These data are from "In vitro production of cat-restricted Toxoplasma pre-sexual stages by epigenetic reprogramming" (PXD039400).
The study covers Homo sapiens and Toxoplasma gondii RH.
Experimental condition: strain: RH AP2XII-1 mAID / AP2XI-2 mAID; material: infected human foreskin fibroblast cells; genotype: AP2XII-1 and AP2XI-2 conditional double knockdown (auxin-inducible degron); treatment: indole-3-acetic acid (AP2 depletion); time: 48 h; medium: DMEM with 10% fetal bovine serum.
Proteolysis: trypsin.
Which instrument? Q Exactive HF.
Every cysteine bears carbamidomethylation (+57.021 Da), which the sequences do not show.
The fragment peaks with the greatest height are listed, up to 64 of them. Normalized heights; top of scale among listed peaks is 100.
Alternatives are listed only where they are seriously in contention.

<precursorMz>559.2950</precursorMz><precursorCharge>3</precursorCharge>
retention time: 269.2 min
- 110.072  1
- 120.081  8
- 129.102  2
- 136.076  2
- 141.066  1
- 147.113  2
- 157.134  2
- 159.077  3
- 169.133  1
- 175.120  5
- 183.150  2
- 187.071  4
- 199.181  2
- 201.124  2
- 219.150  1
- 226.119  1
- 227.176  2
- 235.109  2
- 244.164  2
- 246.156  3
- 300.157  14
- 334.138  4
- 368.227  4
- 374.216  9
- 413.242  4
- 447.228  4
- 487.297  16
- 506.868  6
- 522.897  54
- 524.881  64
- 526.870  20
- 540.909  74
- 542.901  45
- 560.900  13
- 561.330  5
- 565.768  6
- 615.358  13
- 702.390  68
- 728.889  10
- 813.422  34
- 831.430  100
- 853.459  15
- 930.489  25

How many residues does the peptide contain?
The peptide has 15 residues.

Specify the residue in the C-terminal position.
Arginine, written R.

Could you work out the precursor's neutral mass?
Computed: 1674.863 Da. Method: (m/z − 1.00728) × 3.

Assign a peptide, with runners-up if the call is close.
DALLADFVESQLQAR (confidence 99%)

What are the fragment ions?
175.12 is y1 | 246.16 is y2 | 374.22 is y3 | 487.30 is y4 | 615.36 is y5 | 702.39 is y6 | 831.43 is y7 | 930.49 is y8 | 187.07 is b2 | 300.16 is b3 | 413.24 is b4 | 813.42 is y7-H2O | 159.08 is a2 | 199.18 is int LL-CO | 227.18 is int LL | 334.14 is int ADF | 447.23 is int LADF | 120.08 is imm F

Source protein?
HEAT repeat-containing protein 1 (TGRH88_050540, A0A7J6JY25, Toxoplasma gondii), residues 1817 to 1831.

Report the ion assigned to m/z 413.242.
The signal at m/z 413.242 is annotated b4: the first 4 residues (DALL), charge 1+.

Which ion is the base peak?
m/z 831.430 is assigned as y7, that is, the last 7 residues (ESQLQAR), charge 1+.

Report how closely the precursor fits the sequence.
By calculation the m/z is 559.2932, which means an error of +3.3 ppm.